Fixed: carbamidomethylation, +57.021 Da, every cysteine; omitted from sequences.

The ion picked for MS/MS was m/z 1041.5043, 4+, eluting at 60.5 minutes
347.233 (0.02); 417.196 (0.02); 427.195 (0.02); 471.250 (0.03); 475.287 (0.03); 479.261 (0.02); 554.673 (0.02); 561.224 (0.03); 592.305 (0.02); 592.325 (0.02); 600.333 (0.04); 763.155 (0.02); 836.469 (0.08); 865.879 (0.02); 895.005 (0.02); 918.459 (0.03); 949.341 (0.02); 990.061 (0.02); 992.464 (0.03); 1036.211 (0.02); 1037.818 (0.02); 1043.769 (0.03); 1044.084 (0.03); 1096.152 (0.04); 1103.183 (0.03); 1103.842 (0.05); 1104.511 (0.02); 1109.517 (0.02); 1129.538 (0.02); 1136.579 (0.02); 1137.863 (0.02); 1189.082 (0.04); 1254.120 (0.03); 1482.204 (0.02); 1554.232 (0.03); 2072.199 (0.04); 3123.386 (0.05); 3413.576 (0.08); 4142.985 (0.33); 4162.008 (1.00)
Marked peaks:
* 347.233 = y3
* 471.250 = b8 2+
* 475.287 = y9 2+
* 592.305 = b10 2+
* 600.333 = y11 2+
* 836.469 = y8
* 1109.517 = b30 3+
* 1136.579 = y21-H2O 2+
* 1189.082 = y22 2+
* 1482.204 = b27 2+
* 3413.576 = b31
* 4162.008 = precursor
Proposed peptide: VQWKVDNALQ[+0.9840]SGNSQESVTEQDSKDSTYSLSSTLTLSK at M+1
P(correct): 0.35
Other candidates: VQWKVDNALQSGNSQESVTEQ[+0.9840]DSKDSTYSLSSTLTLSK at M+1, probability 0.10

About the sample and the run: Digested with trypsin. Mass spectrometer used: Q Exactive.